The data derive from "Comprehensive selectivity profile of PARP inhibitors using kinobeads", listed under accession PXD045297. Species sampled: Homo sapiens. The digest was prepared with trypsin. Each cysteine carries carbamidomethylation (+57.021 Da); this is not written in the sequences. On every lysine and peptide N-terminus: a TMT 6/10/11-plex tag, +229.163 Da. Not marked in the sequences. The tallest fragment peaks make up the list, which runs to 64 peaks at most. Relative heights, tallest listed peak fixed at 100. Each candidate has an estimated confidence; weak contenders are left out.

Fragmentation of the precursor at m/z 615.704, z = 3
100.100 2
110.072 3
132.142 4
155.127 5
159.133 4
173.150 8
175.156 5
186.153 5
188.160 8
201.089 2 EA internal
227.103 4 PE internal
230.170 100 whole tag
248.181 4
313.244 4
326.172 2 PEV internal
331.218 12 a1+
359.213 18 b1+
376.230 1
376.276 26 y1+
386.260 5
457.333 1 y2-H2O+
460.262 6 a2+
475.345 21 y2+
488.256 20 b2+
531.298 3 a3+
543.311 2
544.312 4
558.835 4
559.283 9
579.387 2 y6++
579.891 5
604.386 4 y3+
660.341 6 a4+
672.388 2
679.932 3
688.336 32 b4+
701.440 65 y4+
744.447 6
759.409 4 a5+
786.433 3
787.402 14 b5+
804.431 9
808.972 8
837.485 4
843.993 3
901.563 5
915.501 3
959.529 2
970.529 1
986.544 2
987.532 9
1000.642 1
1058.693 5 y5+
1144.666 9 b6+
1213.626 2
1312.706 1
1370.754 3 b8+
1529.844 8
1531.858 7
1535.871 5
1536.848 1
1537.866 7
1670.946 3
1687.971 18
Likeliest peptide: EEAEVKPEVK (confidence 99%)
PTMs: only the fixed ones
Elemental formula: C74[13C]12H144N15[15N]3O25
Theoretical neutral mass: 1844.0864 Da
Bonds covered: 8 of 9
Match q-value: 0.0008
Protein: Eukaryotic translation initiation factor 3 subunit J (EIF3J, O75822)
Position in protein: 61-70
Precursor neutral mass: 1844.090 Da